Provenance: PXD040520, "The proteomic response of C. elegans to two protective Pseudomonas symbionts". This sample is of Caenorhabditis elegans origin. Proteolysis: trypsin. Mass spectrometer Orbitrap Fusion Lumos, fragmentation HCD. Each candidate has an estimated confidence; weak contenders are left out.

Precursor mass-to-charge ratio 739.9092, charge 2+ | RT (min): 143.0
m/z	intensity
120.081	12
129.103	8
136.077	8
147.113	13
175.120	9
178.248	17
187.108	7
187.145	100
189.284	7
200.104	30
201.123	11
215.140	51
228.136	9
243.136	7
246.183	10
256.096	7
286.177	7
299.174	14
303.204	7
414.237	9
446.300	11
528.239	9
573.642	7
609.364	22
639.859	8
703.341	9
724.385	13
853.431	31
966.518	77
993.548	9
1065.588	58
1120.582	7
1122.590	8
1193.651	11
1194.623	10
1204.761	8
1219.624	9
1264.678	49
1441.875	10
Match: TIAQVLEDYSIVK 0.99
Mods: none
Theoretical neutral mass: 1477.8028 Da
Error: +0.7 ppm
Backbone bonds with an ion: 10 of 12
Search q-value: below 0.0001
From protein: GPN-loop GTPase 3 (gex-4, Q9XW68)
Protein's organism: Caenorhabditis elegans
Measured neutral mass: 1477.804 Da
Explained peaks: 187.145 -> a2, 966.518 -> y8, 1065.588 -> y9, 215.140 -> b2, 1264.678 -> y11, 853.431 -> y7, 200.104 -> internal AQ, 609.364 -> y5, 299.174 -> internal AQV, 724.385 -> y6, 147.113 -> y1, 201.123 -> internal SI, 1193.651 -> y10, 446.300 -> y4, 246.183 -> y2, 228.136 -> internal QV, 414.237 -> b4, 129.103 -> y1-H2O, 136.077 -> imm Y, 243.136 -> internal LE, 286.177 -> b3